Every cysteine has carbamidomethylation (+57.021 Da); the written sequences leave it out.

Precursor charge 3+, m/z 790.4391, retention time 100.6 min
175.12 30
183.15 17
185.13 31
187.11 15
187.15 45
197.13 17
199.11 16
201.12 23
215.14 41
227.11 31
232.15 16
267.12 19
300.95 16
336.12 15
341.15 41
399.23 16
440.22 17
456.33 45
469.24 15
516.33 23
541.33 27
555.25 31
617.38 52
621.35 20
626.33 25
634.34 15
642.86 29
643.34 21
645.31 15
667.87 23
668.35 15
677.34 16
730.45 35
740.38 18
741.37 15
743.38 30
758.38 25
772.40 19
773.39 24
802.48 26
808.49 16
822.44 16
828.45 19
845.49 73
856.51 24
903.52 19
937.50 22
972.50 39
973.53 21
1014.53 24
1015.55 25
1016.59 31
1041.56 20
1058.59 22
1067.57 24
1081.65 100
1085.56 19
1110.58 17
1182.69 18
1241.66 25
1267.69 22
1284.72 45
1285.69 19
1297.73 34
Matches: {"TILSNQTVDIPENVDITLK(+43.01)GR": "40%"}
Neutral mass: 2368.295 Da
What each peak is: y(7) 845.49, y(5) 617.38, y(11) 1284.72, a(2) 187.15, b(2) 215.14, int(PEN) 341.15, b(9) 972.50, y(6) 730.45, y(1) 175.12, y(11)++ 642.86, b(10)-H2O 1067.57, y(4) 516.33, y(11)-NH3 1267.69, y(9) 1058.59, y(9)-NH3 1041.56, b(10) 1085.56, y(7)-NH3 828.45, b(2)-H2O 197.13, int(PENV) 440.22, y(2) 232.15, y(11)-NH3++ 634.34, b(7)-NH3 741.37

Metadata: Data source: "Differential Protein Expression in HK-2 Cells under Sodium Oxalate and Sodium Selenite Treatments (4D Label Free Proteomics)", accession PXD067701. The sample analysed here came from Homo sapiens. Experimental condition: strain: HK-2; material: cells. Proteins were proteolysed with trypsin. Acquisition details: instrument Q Exactive, fragmentation HCD.